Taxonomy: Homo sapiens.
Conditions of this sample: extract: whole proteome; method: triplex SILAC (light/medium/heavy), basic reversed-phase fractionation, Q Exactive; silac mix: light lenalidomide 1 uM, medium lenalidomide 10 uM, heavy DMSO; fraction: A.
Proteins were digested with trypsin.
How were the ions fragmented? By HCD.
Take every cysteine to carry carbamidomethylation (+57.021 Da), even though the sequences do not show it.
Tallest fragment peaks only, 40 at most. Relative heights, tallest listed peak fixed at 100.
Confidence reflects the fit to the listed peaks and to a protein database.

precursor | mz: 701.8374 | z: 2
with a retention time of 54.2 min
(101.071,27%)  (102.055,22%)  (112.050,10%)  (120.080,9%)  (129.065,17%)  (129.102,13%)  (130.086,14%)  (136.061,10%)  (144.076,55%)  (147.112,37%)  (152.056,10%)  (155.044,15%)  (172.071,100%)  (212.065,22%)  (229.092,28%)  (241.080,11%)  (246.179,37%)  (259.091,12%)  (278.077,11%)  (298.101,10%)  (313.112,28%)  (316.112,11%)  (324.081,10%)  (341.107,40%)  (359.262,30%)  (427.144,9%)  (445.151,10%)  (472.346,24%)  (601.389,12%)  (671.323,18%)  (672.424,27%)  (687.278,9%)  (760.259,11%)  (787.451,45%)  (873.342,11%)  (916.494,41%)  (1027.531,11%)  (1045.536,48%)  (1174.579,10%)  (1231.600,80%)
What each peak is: 172.071 b1, 1231.600 y11, 144.076 a1, 1045.536 y9, 787.451 y7, 916.494 y8, 341.107 b3-NH3, 147.112 y1, 246.179 y2, 359.262 y3, 229.092 b2, 101.071 imm. Q, 672.424 y6, 472.346 y4, 212.065 b2-NH3, 102.055 imm. E, 130.086 y1-NH3, 129.102 y1-H2O, 259.091 internal EE, 601.389 y5, 1027.531 y9-H2O, 241.080 internal EE-H2O, 316.112 internal GEE, 1174.579 y10, 298.101 internal GEE-H2O, 445.151 internal GEEE
Proposed peptide: [+43.0058]-QGEEEDAEIIVK
Confidence in the match: 99%
Not ruled out: none in contention
Modified residues: carbamylation on the N-terminus | Monoisotopic mass: 1401.6624 Da | Share of listed intensity explained: 81% | Bonds covered: 11 of 11 | Source protein: Poly(U)-binding-splicing factor PUF60 (PUF60, Q9UHX1) | Measured neutral mass: 1401.660 Da | Stretches of unproven order: none